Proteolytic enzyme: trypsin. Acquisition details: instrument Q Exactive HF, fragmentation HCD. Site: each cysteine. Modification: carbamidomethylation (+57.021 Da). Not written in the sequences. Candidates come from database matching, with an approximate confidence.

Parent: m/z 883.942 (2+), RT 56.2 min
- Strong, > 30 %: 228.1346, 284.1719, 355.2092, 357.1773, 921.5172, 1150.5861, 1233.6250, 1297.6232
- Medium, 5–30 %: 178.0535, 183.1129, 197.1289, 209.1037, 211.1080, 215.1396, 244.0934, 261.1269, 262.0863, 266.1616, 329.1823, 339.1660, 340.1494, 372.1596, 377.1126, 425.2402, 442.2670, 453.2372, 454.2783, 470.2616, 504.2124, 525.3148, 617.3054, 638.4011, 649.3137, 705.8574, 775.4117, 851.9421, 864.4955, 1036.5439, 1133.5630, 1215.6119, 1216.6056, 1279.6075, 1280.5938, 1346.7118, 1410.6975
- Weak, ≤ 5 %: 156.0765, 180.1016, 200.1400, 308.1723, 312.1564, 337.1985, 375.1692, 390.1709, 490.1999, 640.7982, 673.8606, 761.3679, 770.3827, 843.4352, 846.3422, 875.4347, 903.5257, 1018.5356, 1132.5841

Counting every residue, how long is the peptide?
The peptide is 16 residues long.

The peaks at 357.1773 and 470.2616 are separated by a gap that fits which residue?
The observed gap, 113.0843, agrees with the residue mass of leucine or isoleucine (L/I), 113.0841.

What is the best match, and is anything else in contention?
LNEIM[Oxidation]NDGPELAVAHK
Match confidence: firm

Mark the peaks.
* 284.1719 = y2
* 355.2092 = y3
* 454.2783 = y4
* 525.3148 = y5
* 638.4011 = y6
* 864.4955 = y8
* 921.5172 = y9
* 1036.5439 = y10
* 1150.5861 = y11
* 1297.6232 = y12
* 649.3137 = y12++
* 1410.6975 = y13
* 705.8574 = y13++
* 770.3827 = y14++
* 228.1346 = b2
* 357.1773 = b3
* 470.2616 = b4
* 266.1616 = y2-H2O
* 337.1985 = y3-H2O
* 1018.5356 = y10-H2O
* 1132.5841 = y11-H2O
* 1133.5630 = y11-NH3
* 1233.6250 = y12-CH4SO
* 1279.6075 = y12-H2O
* 1280.5938 = y12-NH3
* 640.7982 = y12-NH3++
* 1346.7118 = y13-CH4SO
* 673.8606 = y13-CH4SO++
* 761.3679 = y14-H2O++
* 211.1080 = b2-NH3
* 339.1660 = b3-H2O
* 340.1494 = b3-NH3
* 453.2372 = b4-NH3
* 200.1400 = a2
* 329.1823 = a3
* 442.2670 = a4
* 851.9421 = precursor-CH4SO++
* 875.4347 = precursor-NH3++
* 209.1037 = int(AH)
* 244.0934 = int(NE)
* 261.1269 = int(IM[Oxidation])
* 262.0863 = int(M[Oxidation]N)
* 308.1723 = int(VAH)
* 372.1596 = int(EIM[Oxidation]-H2O)
* 375.1692 = int(IM[Oxidation]N)
* 377.1126 = int(M[Oxidation]ND)
* 390.1709 = int(EIM[Oxidation])
* 490.1999 = int(IM[Oxidation]ND)
* 504.2124 = int(NEIM[Oxidation])

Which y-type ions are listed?
y2, y3, y4, y5, y6, y8, y9, y10, y11, y12, y13 and y14.

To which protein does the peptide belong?
Pheromone-binding protein Gp-9 (DBV15_09922, A0A4V3S9U5, Temnothorax longispinosus), residues 564 to 579.

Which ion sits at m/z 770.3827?
The ion y14++ accounts for m/z 770.3827: the last 14 residues (EIMNDGPELAVAHK), charge 2+.

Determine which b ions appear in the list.
b2, b3 and b4.